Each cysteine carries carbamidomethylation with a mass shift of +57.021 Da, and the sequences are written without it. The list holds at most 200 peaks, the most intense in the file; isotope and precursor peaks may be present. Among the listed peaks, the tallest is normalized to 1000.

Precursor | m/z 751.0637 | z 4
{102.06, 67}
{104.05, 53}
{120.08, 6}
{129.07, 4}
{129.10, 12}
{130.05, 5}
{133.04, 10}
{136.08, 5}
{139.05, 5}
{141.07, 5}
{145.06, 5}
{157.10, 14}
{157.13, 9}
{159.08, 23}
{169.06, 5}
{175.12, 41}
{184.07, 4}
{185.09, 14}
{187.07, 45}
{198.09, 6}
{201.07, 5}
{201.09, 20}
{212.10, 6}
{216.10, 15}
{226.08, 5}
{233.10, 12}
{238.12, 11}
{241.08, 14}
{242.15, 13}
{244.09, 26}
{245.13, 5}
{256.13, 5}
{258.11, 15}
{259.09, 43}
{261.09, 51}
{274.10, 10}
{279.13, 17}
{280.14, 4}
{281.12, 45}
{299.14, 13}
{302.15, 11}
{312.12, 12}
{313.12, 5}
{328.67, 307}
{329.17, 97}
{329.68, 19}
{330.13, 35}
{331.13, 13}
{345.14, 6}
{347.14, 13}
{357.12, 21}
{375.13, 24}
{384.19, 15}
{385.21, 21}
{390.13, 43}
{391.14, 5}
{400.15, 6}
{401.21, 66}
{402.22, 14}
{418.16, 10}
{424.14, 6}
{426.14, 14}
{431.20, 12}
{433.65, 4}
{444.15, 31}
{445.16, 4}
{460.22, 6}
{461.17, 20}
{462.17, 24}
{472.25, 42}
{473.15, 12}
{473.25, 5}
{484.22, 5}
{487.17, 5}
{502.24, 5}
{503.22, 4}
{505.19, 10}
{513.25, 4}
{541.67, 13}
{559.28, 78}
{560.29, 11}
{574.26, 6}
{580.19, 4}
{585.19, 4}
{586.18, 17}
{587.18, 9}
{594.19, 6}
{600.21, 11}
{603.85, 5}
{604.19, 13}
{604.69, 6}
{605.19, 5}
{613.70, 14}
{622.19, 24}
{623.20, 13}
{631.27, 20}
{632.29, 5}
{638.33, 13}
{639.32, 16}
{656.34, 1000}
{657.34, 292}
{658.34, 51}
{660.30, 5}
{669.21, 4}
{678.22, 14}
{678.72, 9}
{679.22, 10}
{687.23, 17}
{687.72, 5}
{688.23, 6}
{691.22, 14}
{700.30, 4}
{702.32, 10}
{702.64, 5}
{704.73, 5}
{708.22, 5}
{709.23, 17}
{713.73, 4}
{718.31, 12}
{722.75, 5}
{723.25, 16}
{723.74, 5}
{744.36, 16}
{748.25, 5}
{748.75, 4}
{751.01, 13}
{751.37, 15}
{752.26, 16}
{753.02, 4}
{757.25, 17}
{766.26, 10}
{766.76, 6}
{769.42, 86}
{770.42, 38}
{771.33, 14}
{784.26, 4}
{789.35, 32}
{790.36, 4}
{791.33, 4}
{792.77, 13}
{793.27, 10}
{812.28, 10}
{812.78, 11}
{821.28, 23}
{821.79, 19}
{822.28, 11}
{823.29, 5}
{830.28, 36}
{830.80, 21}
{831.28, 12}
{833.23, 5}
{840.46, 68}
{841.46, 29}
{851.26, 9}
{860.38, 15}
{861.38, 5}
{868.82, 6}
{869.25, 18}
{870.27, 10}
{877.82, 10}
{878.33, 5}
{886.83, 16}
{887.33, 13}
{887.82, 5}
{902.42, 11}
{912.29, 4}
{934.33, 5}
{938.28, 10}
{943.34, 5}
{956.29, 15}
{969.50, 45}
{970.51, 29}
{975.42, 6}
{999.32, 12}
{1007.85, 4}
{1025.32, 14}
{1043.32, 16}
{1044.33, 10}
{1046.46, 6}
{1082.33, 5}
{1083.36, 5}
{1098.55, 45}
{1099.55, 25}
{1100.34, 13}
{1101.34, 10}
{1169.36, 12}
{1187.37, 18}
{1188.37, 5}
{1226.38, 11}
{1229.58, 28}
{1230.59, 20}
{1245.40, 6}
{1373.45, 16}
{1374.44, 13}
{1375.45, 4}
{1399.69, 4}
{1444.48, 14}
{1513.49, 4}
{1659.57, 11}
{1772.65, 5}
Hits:
1) EGGMSCSCSSGSGEASAGLMEEALPSAPER - 99%
Mods: only the fixed ones
Formula: C116H189N35O50S4
Precursor error: +1.7 ppm
Explained intensity: 78%
Bond coverage: 24 of 29
Source protein: Prolyl hydroxylase EGLN2 (EGLN2, Q96KS0)
Measured neutral mass: 3000.226 Da
Order not fixed by the main ion series: E1-G2, C8-S9, G13-E14, S16-A17, P28-E29
Fragment assignments: a1 (102.06), immonium M (104.05), int AG (129.07), immonium C(cam) (133.04), int SG (145.06), int PS-28 (157.10), a2 (159.08), b2-18 (169.06), y1 (175.12), int PS (185.09), b2 (187.07), int EA (201.09), a3 (216.10), b3-18 (226.08), int ME-28 (233.10), int PSA-18 (238.12), int EE-18 (241.08), int AGL (242.15), b3 (244.09), int LM (245.13), int PSA (256.13), int GEA (258.11), int EE (259.09), int ME (261.09), int SGE (274.10), int GLM (302.15), int EEA-18 (312.12), y6^2 (328.67), y6^2 isotope (329.17), y6^2 2nd isotope (329.68), int EEA (330.13), int GSGE (331.13), int SGEA (345.14), a4 (347.14), b4-18 (357.12), b4 (375.13), y3-17 (384.19), y7^2 (385.21), int MEE (390.13), int MEE isotope (391.14), y3 (401.21), y3 isotope (402.22), int GLME (431.20), b5-18 (444.15), b5-18 isotope (445.16), int MEEA (461.17), b5 (462.17), y4 (472.25), y4 isotope (473.25), int LMEE (503.22), y5 (559.28), y5 isotope (560.29), b6-18 (604.19), b6-18 isotope (605.19), b6 (622.19), b6 isotope (623.20), y6-18 (638.33), y6-17 (639.32), y6 (656.34), y6 isotope (657.34), y6 2nd isotope (658.34), b7-18 (691.22), b7 (709.23), y7 (769.42), y7 isotope (770.42), y8 (840.46), y8 isotope (841.46), b8-18 (851.26), b9-18 (938.28), b9 (956.29), y9 (969.50), y9 isotope (970.51), b10-18 (1025.32), b10 (1043.32), b10 isotope (1044.33), b11-18 (1082.33), y10 (1098.55), y10 isotope (1099.55), b11 (1100.34), b11 isotope (1101.34), b12-18 (1169.36), b12 (1187.37), b12 isotope (1188.37), b13-18 (1226.38), y11 (1229.58), y11 isotope (1230.59), b14 (1373.45), y13 (1399.69), b15 (1444.48), b16-18 (1513.49), b18 (1659.57), b19 (1772.65)

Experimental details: Organism(s): Homo sapiens. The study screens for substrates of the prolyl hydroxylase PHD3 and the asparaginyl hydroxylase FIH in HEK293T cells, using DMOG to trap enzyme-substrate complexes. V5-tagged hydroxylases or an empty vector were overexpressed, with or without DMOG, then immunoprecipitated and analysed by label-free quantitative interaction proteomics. Experimental condition: strain: HEK293T; medium: DMEM with 10% fetal calf serum and 2 mM glutamine; method: Q Exactive, HCD, label-free. Proteins were proteolysed with trypsin. For these spectra the fragmentation method was HCD.